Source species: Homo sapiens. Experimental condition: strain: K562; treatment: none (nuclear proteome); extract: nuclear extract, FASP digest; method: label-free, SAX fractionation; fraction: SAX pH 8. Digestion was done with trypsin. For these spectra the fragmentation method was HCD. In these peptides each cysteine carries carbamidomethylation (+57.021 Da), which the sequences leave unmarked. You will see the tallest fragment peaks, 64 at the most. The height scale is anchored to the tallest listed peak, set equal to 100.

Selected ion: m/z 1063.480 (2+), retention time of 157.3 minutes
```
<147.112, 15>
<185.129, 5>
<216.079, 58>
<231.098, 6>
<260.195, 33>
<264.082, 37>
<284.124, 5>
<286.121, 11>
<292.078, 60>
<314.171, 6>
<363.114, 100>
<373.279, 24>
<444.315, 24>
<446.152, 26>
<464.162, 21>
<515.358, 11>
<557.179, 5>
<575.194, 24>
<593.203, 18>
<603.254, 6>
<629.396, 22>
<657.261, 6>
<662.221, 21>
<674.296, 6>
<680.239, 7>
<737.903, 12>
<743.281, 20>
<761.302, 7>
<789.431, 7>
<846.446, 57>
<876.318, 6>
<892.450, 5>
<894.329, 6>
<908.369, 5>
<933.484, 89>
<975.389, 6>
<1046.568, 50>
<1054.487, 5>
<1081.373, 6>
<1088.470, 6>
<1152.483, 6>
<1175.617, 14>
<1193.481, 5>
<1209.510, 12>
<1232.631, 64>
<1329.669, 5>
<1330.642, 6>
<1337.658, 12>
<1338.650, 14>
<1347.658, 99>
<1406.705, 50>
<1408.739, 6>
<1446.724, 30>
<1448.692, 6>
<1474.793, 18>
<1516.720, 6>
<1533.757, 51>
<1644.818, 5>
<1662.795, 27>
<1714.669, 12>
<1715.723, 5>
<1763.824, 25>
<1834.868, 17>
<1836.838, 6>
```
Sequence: CMATESVDGELSGCNAAILK
Assignment confidence: confident
PTMs: only the fixed ones; Formula: C85H144N24O33S3; Intensity explained: 76%; Measured neutral mass: 2124.945 Da
Peak assignments: 147.112 [y1], 260.195 [y2], 373.279 [y3], 444.315 [y4], 515.358 [y5], 629.396 [y6], 789.431 [y7], 846.446 [y8], 933.484 [y9], 1046.568 [y10], 1175.617 [y11], 1232.631 [y12], 1347.658 [y13], 1446.724 [y14], 1533.757 [y15], 1662.795 [y16], 1763.824 [y17], 1834.868 [y18], 292.078 [b2], 363.114 [b3], 464.162 [b4], 593.203 [b5], 680.239 [b6], 894.329 [b8], 1193.481 [b11], 1330.642 [y13-NH3], 1516.720 [y15-NH3], 446.152 [b4-H2O], 575.194 [b5-H2O], 662.221 [b6-H2O], 761.302 [b7-H2O], 876.318 [b8-H2O], 264.082 [a2], 1054.487 [prec-H2O(2+)], 185.129 [internal-AI], 231.098 [internal-TE]